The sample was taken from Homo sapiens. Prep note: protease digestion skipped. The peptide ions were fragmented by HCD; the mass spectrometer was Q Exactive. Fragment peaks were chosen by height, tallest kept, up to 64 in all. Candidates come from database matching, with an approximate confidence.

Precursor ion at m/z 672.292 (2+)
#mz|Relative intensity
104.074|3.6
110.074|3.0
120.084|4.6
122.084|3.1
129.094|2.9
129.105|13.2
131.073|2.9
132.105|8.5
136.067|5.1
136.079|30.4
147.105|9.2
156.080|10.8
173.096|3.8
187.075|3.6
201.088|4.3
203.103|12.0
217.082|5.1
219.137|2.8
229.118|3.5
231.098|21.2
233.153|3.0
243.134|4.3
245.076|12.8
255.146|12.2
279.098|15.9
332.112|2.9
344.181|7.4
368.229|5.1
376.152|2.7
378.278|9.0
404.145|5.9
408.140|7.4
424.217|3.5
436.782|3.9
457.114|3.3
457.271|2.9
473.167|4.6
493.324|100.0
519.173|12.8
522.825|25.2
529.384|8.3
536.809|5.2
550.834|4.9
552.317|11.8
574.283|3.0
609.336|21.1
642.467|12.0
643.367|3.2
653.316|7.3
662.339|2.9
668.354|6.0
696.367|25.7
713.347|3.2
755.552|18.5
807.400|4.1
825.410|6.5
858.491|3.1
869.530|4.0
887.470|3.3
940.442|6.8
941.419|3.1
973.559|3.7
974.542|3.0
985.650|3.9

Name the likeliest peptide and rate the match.
(pyro)-QEYDESGPSIVH
Probability: 99%
Next best: none

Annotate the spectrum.
* 255.15 = y2+
* 368.23 = y3+
* 376.15 = a3+
* 404.15 = b3+
* 519.17 = b4+
* 552.32 = y5+
* 609.34 = y6+
* 696.37 = y7+
* 807.40 = y8-H2O+
* 825.41 = y8+
* 940.44 = y9+

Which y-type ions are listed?
y2, y3, y5, y6, y7, y8 and y9.

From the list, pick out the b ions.
b3 and b4.

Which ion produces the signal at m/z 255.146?
Assignment for m/z 255.146: y2+, i.e. the last 2 residues (VH), charge 1+.